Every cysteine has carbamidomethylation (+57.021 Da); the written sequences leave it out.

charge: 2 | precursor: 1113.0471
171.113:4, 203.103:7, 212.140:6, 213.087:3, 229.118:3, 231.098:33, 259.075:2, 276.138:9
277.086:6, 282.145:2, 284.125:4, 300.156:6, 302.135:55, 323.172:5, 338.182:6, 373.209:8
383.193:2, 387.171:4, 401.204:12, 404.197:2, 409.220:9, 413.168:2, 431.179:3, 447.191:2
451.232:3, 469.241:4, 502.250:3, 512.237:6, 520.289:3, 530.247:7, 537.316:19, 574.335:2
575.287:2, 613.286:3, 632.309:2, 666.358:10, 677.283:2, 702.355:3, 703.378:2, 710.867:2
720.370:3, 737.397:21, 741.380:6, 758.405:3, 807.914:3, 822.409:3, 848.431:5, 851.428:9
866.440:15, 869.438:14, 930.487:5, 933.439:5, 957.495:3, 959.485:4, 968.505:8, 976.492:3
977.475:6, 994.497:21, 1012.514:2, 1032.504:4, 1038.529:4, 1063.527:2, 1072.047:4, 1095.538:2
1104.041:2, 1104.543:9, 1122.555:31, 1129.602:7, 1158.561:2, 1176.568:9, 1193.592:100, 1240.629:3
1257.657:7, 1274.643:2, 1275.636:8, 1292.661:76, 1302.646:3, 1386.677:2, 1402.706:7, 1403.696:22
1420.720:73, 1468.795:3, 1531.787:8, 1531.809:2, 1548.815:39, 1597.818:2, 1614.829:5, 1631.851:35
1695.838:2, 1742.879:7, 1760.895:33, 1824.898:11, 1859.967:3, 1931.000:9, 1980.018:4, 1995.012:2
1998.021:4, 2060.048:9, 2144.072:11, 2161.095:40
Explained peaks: 171.113 int. AV, 203.103 a2, 213.087 b2-H2O, 229.118 int. VE, 231.098 b2, 259.075 int. EM(ox)-H2O, 276.138 int. M(ox)K, 277.086 int. EM(ox), 282.145 int. EAV-H2O, 284.125 b3-H2O, 300.156 int. EAV, 302.135 b3, 338.182 y2, 373.209 a4, 383.193 b4-H2O, 401.204 b4, 404.197 int. M(ox)KQ, 409.220 y3, 447.191 int. AVEM(ox), 502.250 a5, 512.237 b5-H2O, 520.289 y4-NH3, 530.247 b5, 537.316 y4, 613.286 b6-CH4SO, 666.358 y5, 677.283 b6, 702.355 y12-NH3²⁺, 710.867 y12²⁺, 720.370 y6-NH3, 737.397 y6, 741.380 b7-CH4SO, 848.431 y14²⁺, 866.440 y7, 869.438 b8-CH4SO, 933.439 b8, 968.505 b9-CH4SO, 976.492 y8-H2O, 977.475 y8-NH3, 994.497 y8, 1032.504 b9, 1104.041 precursor-H2O²⁺, 1104.543 precursor-NH3²⁺, 1122.555 y9, 1176.568 y10-NH3, 1193.592 y10, 1274.643 y11-H2O, 1275.636 y11-NH3, 1292.661 y11, 1402.706 y12-H2O, 1403.696 y12-NH3, 1420.720 y12, 1531.787 y13-NH3, 1548.815 y13, 1631.851 y14-CH4SO, 1695.838 y14, 1760.895 y15-CH4SO, 1824.898 y15, 1859.967 y16-CH4SO, 1931.000 y17-CH4SO, 1980.018 b18-CH4SO, 1995.012 y17, 2060.048 y18-CH4SO
Peptide candidates:
1) TEAVEM(ox)KQVAQQEAEKARY: secure, 99%
Calculated monoisotopic mass: 2224.0794 Da
Error: +0.1 ppm
Backbone bonds with an ion: 16 of 18
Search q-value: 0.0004
Protein match: Mitochondrial prohibitin complex protein 1 (phb-1, Q9BKU4)
Location: 183-201

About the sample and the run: The sample was prepared from Caenorhabditis elegans. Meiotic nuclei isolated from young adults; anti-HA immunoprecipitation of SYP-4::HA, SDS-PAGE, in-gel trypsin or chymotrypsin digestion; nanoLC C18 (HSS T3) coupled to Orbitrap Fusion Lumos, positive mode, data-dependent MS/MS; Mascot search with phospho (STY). Sample details: strain: syp-4::ha(ie29); gfp::cosa-1(meIs8); genotype: HA-tagged SYP-4, GFP-tagged COSA-1; material: meiotic nuclei from germline; time: young adult (48 hours after L1); medium: peptone-enriched nematode growth medium with E. coli OP50; treatment: bait: anti-HA antibody (SYP-4::HA); extract: anti-HA immunoprecipitation, in-gel digestion. Proteins were digested with chymotrypsin.